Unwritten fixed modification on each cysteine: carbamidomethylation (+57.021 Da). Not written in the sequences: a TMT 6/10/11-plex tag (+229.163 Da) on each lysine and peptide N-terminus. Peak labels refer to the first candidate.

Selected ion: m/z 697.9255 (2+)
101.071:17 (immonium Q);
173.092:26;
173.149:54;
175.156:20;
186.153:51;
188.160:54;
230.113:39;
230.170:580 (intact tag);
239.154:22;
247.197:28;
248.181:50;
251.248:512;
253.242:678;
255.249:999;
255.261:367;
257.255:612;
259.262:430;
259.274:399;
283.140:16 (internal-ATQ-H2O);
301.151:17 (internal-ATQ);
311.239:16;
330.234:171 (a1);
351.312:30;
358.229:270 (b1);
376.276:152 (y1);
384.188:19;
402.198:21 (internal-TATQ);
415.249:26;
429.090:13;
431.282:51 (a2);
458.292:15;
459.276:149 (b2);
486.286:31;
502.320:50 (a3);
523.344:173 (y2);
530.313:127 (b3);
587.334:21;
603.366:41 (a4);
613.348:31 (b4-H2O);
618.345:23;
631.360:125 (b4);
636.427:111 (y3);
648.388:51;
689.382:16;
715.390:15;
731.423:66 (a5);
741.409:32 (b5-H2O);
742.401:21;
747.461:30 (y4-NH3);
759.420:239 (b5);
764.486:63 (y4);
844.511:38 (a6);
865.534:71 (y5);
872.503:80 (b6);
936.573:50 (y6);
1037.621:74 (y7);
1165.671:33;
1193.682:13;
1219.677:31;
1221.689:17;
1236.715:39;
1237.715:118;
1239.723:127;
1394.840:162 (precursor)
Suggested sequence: QTATQLFK
Chance of being right: 99%
Could also be: none
Modifications: only the fixed ones; Calculated monoisotopic mass: 1393.8335 Da; Error: +2.1 ppm; Intensity explained: 37%; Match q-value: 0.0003; Taxon: Cyprinodon variegatus

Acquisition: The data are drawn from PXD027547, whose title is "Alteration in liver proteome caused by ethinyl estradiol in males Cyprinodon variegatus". Species: Cyprinodon variegatus. Recorded for this sample: run type: fraction series; material: liver; sex: male; TMT mix: 5 ethinyl estradiol 100 ng/L pools and 5 solvent control (DMSO) pools; time: 7 days exposure. Enzymatic digestion was performed using trypsin. The mass spectrometer was LTQ Orbitrap Elite.